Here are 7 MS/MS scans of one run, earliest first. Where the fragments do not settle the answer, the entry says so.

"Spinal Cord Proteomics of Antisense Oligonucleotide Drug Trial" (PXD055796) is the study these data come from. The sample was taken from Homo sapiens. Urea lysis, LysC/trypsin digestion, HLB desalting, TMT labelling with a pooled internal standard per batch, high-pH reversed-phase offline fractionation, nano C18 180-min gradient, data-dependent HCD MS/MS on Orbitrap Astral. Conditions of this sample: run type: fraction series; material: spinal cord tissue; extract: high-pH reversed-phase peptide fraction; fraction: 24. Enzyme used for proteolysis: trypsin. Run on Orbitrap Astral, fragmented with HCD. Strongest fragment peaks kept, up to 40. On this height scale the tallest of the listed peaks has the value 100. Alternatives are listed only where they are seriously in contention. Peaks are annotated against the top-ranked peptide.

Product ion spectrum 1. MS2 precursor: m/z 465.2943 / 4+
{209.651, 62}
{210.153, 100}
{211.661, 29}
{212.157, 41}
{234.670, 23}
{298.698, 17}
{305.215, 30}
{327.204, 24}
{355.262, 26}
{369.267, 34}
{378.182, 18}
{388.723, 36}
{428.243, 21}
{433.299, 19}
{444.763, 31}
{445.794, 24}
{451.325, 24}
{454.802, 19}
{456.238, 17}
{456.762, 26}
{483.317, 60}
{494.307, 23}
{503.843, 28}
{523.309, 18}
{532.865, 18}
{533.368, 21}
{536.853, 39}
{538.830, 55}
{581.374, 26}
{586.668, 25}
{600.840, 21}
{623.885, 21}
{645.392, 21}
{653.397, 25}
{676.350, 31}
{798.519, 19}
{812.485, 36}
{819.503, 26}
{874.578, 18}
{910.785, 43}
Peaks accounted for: none made
Top candidate: none found

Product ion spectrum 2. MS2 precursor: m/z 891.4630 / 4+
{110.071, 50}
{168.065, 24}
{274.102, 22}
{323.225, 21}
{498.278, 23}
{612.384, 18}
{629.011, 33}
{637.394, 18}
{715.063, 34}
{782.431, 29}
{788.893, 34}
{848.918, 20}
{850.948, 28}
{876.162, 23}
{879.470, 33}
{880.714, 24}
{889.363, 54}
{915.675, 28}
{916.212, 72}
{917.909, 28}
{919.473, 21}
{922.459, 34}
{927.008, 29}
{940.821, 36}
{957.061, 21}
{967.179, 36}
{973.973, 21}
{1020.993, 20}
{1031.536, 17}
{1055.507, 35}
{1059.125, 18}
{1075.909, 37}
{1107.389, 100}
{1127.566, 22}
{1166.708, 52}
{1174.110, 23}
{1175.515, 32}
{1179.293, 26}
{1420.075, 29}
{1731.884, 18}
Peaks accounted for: none made
Top candidate: none found

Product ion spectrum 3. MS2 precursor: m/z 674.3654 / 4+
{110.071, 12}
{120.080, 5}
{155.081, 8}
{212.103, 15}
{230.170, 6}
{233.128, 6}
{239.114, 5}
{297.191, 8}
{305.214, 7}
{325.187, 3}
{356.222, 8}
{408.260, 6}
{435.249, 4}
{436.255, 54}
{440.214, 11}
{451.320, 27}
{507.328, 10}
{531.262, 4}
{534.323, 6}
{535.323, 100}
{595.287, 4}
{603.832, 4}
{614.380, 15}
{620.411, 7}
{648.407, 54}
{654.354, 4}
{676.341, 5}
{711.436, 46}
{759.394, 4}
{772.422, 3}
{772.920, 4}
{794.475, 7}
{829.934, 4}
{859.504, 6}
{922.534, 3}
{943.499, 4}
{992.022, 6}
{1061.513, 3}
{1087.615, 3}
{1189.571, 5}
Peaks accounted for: 110.071: Imm-H, 120.080: Imm-F, 155.081: internal PG, 212.103: internal PGG, 239.114: internal HT, 305.214: cleaved tag, 325.187: internal IPGG, 356.222: y3++, 408.260: a1, 436.255: b1, 440.214: internal PGGID, 451.320: y1, 507.328: a2, 535.323: b2, 614.380: y2, 620.411: a3, 648.407: b3, 711.436: y3, 772.422: b12-H2O++, 772.920: b12-H2O++ 13C, 794.475: y4-CH4SO, 859.504: b6, 922.534: y5-CH4SO, 1087.615: b8
Top candidate: [TMTpro]-MVIPGGIDVHTHFQM[Oxidation]PYK[TMTpro], probability 0.90
Modifications: a TMTpro tag on the N-terminus, oxidation on M15 and a TMTpro tag on K18
Intensity explained: 85%
Source protein: Dihydropyrimidinase-related protein 3 (DPYSL3, Q14195)
Location: 64-81
Order not shown by the fragments: P4-G6, I7-D8, V9-M15

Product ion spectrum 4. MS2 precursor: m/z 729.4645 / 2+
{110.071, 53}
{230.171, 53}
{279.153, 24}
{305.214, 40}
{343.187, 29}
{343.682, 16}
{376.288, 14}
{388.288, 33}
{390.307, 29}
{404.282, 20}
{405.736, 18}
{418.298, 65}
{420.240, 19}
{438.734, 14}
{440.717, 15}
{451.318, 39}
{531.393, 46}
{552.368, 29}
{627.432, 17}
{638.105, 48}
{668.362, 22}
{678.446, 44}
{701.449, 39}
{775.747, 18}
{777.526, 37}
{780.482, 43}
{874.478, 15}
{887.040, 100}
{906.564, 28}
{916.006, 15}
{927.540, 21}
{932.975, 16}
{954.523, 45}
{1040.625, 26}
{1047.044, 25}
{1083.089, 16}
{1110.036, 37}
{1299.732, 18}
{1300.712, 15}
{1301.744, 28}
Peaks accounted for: 305.214: cleaved tag, 390.307: a1, 418.298: b1, 451.318: y1, 678.446: b3, 780.482: y4, 927.540: y5, 1040.625: y6
Top candidate: [TMTpro]-IIFSLEK[TMTpro], probability 0.45

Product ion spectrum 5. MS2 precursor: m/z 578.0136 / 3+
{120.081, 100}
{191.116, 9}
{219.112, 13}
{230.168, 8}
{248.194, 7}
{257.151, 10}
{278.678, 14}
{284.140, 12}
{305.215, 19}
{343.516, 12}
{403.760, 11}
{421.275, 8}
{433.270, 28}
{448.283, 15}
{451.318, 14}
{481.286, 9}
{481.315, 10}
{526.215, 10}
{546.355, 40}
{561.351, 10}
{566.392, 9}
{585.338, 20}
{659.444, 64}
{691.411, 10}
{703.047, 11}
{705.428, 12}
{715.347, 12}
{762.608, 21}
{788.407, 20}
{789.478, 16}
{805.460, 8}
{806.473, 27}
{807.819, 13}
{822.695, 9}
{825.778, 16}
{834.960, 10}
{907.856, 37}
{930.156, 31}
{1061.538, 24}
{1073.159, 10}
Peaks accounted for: 120.081: Imm-F, 305.215: cleaved tag, 433.270: b1, 451.318: y1, 546.355: b2, 585.338: y7-NH3++, 659.444: b3, 789.478: b4-NH3
Top candidate: [TMTpro]-QLLFAEFQK[TMTpro], probability 0.35

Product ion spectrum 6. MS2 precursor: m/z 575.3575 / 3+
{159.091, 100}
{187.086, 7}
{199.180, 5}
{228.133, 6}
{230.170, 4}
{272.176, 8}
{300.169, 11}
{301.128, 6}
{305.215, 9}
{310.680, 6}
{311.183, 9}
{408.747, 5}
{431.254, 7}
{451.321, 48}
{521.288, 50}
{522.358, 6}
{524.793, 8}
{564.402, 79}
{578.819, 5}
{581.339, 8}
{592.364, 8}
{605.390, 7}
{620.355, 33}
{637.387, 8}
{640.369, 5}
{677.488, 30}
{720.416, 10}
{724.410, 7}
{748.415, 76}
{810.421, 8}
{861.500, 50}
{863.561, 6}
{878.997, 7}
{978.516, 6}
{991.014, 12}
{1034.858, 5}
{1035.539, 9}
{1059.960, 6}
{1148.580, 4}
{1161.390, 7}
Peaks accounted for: 159.091: Imm-W, 228.133: internal VQ, 272.176: internal LW-CO, 300.169: internal LW, 305.215: cleaved tag, 451.321: y1, 521.288: b2, 564.402: y2, 592.364: a3, 620.355: b3, 677.488: y3, 720.416: a4, 748.415: b4, 861.500: b5, 863.561: y4
Top candidate: [TMTpro]-SEVQLWLLK[TMTpro], probability 0.99
Modifications: a TMTpro tag on the N-terminus and a TMTpro tag on K9
Intensity explained: 76%
Source protein: Nuclear receptor coactivator 7 (NCOA7, Q8NI08)
Location: 627-635
Order not shown by the fragments: S1-E2

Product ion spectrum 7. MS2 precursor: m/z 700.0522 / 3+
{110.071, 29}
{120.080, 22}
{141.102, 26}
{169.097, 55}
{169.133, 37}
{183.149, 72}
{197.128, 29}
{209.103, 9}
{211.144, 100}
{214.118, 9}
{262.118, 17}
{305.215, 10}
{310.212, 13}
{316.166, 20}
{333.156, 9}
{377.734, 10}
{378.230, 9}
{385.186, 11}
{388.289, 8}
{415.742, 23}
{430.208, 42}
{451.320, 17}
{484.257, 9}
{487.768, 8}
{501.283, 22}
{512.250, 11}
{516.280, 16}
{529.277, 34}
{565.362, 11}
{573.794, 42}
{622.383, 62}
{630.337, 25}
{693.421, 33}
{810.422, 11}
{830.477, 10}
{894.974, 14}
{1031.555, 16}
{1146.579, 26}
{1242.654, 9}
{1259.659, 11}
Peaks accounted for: 120.080: Imm-F, 305.215: cleaved tag, 451.320: y1, 1146.579: b10, 1259.659: b11
Top candidate: [Acetyl]-NISDVISFDILVSAMK[TMTpro], probability 0.35